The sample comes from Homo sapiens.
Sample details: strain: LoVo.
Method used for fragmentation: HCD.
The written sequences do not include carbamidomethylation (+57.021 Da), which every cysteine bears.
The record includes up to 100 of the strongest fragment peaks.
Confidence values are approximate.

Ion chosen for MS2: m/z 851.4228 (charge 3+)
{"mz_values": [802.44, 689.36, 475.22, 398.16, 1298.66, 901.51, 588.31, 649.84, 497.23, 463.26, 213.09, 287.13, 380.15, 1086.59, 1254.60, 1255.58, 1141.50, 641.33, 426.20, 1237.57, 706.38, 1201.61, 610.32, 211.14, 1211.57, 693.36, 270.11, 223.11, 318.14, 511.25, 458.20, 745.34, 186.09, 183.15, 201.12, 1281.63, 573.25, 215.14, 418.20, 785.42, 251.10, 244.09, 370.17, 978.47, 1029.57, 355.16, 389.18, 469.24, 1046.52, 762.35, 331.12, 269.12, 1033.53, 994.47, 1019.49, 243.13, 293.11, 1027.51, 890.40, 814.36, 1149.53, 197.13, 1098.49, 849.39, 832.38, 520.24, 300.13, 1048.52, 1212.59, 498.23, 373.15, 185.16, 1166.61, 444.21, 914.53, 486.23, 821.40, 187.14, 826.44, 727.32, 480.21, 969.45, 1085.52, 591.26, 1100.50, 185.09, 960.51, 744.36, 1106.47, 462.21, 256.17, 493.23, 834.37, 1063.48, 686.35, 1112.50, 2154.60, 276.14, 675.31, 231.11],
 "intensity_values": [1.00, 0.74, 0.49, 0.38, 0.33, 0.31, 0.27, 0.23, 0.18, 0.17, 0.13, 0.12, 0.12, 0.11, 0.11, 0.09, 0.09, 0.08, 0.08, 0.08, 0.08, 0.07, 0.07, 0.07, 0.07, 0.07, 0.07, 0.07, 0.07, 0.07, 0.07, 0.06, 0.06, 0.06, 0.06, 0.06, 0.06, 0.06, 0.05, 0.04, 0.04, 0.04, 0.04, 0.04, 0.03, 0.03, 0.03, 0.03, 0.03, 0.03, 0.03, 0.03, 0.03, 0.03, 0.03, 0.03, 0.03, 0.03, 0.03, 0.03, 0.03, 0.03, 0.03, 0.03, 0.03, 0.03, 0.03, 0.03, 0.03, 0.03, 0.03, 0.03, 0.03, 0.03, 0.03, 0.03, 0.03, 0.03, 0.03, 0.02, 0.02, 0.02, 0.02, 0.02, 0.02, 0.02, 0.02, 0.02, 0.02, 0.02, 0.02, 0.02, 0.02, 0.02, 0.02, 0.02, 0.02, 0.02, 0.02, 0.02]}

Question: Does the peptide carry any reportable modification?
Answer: Yes (carbamylation on K7).

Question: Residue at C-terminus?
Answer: R (arginine).

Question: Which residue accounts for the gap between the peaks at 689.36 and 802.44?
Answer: Here the gap is 113.08, a match for leucine or isoleucine (L/I) with its residue mass of 113.08.

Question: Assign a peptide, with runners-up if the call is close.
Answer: SSSSLEK[+43.0058]SYELPDGQVITIGNER (0.99)

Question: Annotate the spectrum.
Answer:
802.44  y7
689.36  y6
475.22  y4
398.16  int. PDGQ
1298.66  y12
901.51  y8
588.31  y5
649.84  y12^2
497.23  int. PDGQV
213.09  int. PD
287.13  y2-NH3
1086.59  y10
1254.60  b11
1141.50  b10
641.33  y12-NH3^2
1237.57  b11-NH3
706.38  y13^2
1201.61  y11
610.32  int. PDGQVI
211.14  int. LP
270.11  int. PDG
223.11  int. SY-CO
458.20  y4-NH3
745.34  b7-NH3
186.09  int. GQ
183.15  int. LP-CO
201.12  int. SL
1281.63  y12-NH3
573.25  b6-H2O
215.14  int. IT
418.20  y3
785.42  y7-NH3
251.10  int. SY
244.09  b3-H2O
1029.57  y9
762.35  b7
331.12  b4-H2O
243.13  int. LE
293.11  int. YE
197.13  int. IT-H2O
849.39  b8
832.38  b8-NH3
444.21  b5-H2O
187.14  int. IT-CO
591.26  b6
185.09  int. PD-CO
744.36  b7-H2O
462.21  b5
493.23  int. SYEL